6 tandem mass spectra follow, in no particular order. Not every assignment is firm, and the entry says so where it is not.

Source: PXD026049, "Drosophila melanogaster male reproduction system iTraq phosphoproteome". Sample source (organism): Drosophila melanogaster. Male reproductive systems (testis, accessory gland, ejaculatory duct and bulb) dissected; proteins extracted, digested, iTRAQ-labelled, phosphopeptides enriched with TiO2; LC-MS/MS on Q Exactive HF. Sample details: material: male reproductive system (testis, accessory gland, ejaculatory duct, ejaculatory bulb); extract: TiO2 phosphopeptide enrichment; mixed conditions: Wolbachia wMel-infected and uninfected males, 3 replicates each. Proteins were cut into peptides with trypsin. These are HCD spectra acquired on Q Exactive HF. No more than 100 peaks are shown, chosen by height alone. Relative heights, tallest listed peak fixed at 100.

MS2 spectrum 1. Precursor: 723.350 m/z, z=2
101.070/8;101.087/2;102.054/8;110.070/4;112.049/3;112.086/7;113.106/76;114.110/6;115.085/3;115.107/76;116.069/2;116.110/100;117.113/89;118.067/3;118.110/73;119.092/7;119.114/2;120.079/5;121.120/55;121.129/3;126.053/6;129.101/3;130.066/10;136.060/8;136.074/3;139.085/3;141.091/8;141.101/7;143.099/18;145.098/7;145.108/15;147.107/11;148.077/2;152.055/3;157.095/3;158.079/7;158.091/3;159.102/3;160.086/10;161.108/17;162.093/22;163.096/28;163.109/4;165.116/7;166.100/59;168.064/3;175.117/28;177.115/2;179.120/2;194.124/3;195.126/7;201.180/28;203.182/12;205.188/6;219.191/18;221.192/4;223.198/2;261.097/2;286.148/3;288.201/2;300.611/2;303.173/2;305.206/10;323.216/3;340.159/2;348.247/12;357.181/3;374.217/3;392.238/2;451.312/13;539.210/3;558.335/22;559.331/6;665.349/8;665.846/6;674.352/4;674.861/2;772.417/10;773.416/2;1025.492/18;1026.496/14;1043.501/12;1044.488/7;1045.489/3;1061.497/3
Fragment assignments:
175.117: y1 +R
303.173: y2 +Q
374.217: y3 +A
558.335: y5 +AL
772.417: y7 +VD
392.238: b1 +[iTRAQ8plex]-S
158.091: y1-NH3
286.148: y2-NH3
357.181: y3-NH3
674.352: p-H3PO4^2
101.070: imm. Q
112.086: imm. R-NH3
305.206: cleaved tag
113.106: reporter
114.110: reporter
115.107: reporter
116.110: reporter
117.113: reporter
118.110: reporter
119.114: reporter
121.120: reporter
773.416: y7+i
Peptide call: [iTRAQ8plex]-SS[Phospho]DVDALAQR [moderate, 80%]; [iTRAQ8plex]-S[Phospho]SDVDALAQR [very low, 5%]
Same sequence; the site is what is uncertain.

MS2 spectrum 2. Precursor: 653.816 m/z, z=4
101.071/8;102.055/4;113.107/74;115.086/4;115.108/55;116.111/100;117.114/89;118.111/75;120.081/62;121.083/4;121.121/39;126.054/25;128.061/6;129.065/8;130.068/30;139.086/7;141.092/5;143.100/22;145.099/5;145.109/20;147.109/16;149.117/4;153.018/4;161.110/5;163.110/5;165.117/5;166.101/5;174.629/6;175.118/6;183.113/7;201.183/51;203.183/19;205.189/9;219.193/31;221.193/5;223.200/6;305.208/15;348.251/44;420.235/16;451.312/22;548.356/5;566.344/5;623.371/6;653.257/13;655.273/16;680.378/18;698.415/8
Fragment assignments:
451.312: y1 +K[iTRAQ8plex]
566.344: y2 +D
623.371: y3 +G
680.378: y4 +G
420.235: b1 +[iTRAQ8plex]-D
102.055: imm. E
305.208: cleaved tag
113.107: reporter
115.108: reporter
116.111: reporter
117.114: reporter
118.111: reporter
121.121: reporter
Peptide call: [iTRAQ8plex]-DARPSSS[Phospho]PSASTEFGAGGDK[iTRAQ8plex] [low, 50%]; [iTRAQ8plex]-DARPSS[Phospho]SPSASTEFGAGGDK[iTRAQ8plex] [very low, 10%]; [iTRAQ8plex]-DARPSSSPSAS[Phospho]TEFGAGGDK[iTRAQ8plex] [very low, 10%]; [iTRAQ8plex]-DARPS[Phospho]SSPSASTEFGAGGDK[iTRAQ8plex] [very low, 5%]; another sequence or form [very low, 25%]
Same sequence; the site is what is uncertain.

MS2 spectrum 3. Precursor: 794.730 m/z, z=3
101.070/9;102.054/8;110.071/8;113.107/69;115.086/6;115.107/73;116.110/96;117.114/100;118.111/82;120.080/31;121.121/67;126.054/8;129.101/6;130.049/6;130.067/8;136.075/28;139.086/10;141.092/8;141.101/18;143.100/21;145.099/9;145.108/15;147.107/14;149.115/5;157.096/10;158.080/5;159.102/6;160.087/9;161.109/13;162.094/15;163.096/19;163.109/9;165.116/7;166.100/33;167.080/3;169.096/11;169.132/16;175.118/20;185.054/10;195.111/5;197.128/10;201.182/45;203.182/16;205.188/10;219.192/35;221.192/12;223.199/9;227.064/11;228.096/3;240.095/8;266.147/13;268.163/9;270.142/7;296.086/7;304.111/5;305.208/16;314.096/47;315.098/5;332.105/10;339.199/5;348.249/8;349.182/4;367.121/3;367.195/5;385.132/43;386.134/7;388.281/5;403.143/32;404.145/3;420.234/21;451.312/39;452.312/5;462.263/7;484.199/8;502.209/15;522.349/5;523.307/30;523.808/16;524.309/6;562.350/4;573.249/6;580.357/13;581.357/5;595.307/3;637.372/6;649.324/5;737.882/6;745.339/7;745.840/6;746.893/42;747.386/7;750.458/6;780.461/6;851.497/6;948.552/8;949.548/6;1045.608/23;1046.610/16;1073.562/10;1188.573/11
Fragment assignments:
451.312: y1 +K[iTRAQ8plex]
580.357: y2 +E
780.461: y4 +TV
851.497: y5 +A
948.552: y6 +P
1045.608: y7 +P
523.307: y7^2
130.049: b1 +[Acetyl]-S
332.105: b3 +DS
403.143: b4 +A
502.209: b5 +V
573.249: b6 +A
562.350: y2-H2O
227.064: b2-H2O
314.096: b3-H2O
385.132: b4-H2O
484.199: b5-H2O
102.054: a1
304.111: a3
266.147: int. APP
268.163: int. PVA
270.142: int. PAT
339.199: int. PVAA
367.195: int. PPAT
305.208: cleaved tag
113.107: reporter
115.107: reporter
116.110: reporter
117.114: reporter
118.111: reporter
121.121: reporter
315.098: b3-H2O+i
386.134: b4-H2O+i
404.145: b4+i
452.312: y1+i
523.808: y7^2+i
524.309: y7^2+2i
581.357: y2+i
949.548: y6+i
1046.610: y7+i
Peptide call: [Acetyl]-SDSAVATSAS[Phospho]PVAAPPATVEK[iTRAQ8plex] [moderate, 70%]; [Acetyl]-SDSAVATS[Phospho]ASPVAAPPATVEK[iTRAQ8plex] [very low, 15%]; [Acetyl]-SDSAVAT[Phospho]SASPVAAPPATVEK[iTRAQ8plex] [very low, 15%]
Same sequence; the site is what is uncertain.

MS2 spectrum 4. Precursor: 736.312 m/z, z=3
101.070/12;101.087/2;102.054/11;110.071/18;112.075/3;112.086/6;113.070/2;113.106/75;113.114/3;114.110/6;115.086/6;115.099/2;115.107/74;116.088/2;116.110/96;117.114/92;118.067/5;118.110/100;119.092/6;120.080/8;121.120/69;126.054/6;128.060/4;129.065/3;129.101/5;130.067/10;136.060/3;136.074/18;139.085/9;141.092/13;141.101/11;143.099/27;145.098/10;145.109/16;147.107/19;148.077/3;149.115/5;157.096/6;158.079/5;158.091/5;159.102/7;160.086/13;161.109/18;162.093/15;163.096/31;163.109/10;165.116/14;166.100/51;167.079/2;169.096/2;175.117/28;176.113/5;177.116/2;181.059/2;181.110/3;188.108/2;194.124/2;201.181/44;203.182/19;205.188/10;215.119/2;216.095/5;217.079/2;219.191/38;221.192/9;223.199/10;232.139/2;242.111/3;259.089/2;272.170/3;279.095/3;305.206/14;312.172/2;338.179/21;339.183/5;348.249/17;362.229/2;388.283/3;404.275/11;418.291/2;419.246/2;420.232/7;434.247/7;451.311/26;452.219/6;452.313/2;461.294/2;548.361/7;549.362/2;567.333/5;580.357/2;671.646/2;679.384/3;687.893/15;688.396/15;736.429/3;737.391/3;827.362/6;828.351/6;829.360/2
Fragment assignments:
175.117: y1 +R
338.179: y2 +Y
452.219: y3 +N
827.362: y6 +PYD
404.275: b1 +[iTRAQ8plex]-V
567.333: b2 +Y
158.091: y1-NH3
110.071: imm. H
112.086: imm. R-NH3
136.074: imm. Y
113.106: reporter
113.114: reporter
114.110: reporter
115.107: reporter
116.110: reporter
117.114: reporter
118.110: reporter
121.120: reporter
339.183: y2+i
Peptide call: [iTRAQ8plex]-VYHDRS[Phospho]AS[Phospho]PYDNYR [low, 60%]; [iTRAQ8plex]-VY[Phospho]HDRSAS[Phospho]PYDNYR [very low, 20%]; another sequence or form [very low, 20%]
Same sequence; the site is what is uncertain.

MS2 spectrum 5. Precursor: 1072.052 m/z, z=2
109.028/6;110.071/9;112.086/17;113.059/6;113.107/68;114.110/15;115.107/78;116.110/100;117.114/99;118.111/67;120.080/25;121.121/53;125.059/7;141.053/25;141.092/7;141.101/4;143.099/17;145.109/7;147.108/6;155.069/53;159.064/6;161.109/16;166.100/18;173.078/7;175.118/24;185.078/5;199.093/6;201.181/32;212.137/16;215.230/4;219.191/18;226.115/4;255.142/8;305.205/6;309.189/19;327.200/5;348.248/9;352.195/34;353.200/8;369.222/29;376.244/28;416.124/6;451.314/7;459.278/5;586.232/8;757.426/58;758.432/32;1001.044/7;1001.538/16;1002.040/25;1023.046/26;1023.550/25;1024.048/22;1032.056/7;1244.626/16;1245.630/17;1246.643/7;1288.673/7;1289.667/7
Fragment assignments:
175.118: y1 +R
369.222: y3 +PP
757.426: y7
1244.626: y11
376.244: b1 +[iTRAQ8plex]-A
255.142: y2-NH3
352.195: y3-NH3
459.278: b2-H2O
1288.673: b9-H3PO4
348.248: a1
1023.046: p-H3PO4^2
112.086: imm. R-NH3
113.107: reporter
114.110: reporter
115.107: reporter
116.110: reporter
117.114: reporter
118.111: reporter
121.121: reporter
353.200: y3-NH3+i
758.432: y7+i
1023.550: p-H3PO4^2+i
1024.048: p-H3PO4^2+2i
1245.630: y11+i
1246.643: y11+2i
1289.667: b9-H3PO4+i
Peptide call: [iTRAQ8plex]-ATS[Phospho]VRPQFDGLAFPPR [low, 55%]; [iTRAQ8plex]-AT[Phospho]SVRPQFDGLAFPPR [very low, 35%]
Same sequence; the site is what is uncertain.

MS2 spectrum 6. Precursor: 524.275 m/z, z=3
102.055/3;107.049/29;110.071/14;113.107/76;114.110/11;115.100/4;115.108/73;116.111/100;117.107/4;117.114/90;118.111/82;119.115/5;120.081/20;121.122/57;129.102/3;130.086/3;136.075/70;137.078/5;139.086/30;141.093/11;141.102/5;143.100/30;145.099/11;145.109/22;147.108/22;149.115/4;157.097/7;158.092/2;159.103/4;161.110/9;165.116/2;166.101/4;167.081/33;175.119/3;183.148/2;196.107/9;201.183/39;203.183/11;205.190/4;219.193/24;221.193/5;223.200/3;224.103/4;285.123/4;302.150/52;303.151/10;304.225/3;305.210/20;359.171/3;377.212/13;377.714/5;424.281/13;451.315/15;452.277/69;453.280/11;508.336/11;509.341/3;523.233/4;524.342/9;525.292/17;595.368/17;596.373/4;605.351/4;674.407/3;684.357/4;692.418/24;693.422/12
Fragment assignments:
451.315: y1 +K[iTRAQ8plex]
508.336: y2 +G
595.368: y3 +S
692.418: y4 +P
452.277: b1 +[iTRAQ8plex]-F
674.407: y4-H2O
684.357: b3-H3PO4
424.281: a1
136.075: imm. Y
305.210: cleaved tag
113.107: reporter
114.110: reporter
115.108: reporter
116.111: reporter
117.107: reporter
117.114: reporter
118.111: reporter
119.115: reporter
121.122: reporter
137.078: imm. Y+i
453.280: b1+i
509.341: y2+i
596.373: y3+i
693.422: y4+i
Peptide call: [iTRAQ8plex]-FYS[Phospho]PPSGK[iTRAQ8plex] [very high, 98%]